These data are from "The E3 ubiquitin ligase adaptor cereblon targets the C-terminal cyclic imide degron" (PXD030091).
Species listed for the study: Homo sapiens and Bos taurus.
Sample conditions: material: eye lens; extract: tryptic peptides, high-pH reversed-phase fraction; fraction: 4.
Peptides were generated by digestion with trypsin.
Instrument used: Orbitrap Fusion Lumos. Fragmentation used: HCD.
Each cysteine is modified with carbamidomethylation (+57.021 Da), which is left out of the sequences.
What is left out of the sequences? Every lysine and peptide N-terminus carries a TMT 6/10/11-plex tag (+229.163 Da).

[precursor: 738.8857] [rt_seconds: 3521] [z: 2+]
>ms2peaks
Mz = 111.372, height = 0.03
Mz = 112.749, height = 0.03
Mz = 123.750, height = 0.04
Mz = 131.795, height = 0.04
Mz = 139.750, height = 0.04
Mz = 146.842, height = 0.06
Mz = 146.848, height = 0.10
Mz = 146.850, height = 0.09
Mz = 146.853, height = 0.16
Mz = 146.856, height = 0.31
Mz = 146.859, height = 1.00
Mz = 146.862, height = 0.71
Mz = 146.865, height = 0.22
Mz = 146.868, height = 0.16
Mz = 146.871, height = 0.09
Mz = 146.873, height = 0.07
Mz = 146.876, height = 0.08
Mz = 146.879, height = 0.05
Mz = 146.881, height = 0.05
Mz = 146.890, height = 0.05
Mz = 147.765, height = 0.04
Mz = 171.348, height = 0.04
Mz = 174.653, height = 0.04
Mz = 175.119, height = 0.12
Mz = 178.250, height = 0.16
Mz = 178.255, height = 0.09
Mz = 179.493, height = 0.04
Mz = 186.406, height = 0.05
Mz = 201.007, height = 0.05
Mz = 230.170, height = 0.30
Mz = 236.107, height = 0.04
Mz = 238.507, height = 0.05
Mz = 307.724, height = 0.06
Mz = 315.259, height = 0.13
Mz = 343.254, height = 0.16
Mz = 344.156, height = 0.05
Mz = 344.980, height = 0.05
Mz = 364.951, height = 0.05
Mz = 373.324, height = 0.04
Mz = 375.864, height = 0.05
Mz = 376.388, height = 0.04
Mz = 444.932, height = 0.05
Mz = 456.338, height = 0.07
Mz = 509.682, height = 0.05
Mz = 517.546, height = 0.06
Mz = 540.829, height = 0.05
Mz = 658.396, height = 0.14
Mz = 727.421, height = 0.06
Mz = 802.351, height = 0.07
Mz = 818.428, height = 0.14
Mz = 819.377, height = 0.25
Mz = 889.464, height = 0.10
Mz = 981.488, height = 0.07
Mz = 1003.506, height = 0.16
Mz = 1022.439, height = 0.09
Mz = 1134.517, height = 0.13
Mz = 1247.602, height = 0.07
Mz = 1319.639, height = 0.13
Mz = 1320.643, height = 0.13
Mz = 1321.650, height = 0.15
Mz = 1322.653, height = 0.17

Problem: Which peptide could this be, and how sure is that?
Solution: LLSDCANIGER
Reliability: 99%
Lower-ranked matches: -

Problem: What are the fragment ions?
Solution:
y1 175.119
whole tag 230.170
a1 315.259
b1 343.254
y3-NH3 344.156
b2 456.338
b4 658.396
y7-NH3 802.351
b5 818.428
y7 819.377
b6 889.464
b7 1003.506
y10 1134.517

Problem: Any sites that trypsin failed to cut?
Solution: It has none.

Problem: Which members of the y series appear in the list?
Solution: y1, y7 and y10.

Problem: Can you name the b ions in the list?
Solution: b1, b2, b4, b5, b6 and b7.

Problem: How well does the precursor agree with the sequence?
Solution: The calculated m/z equals 738.8875; accordingly, the error equals -2.5 ppm.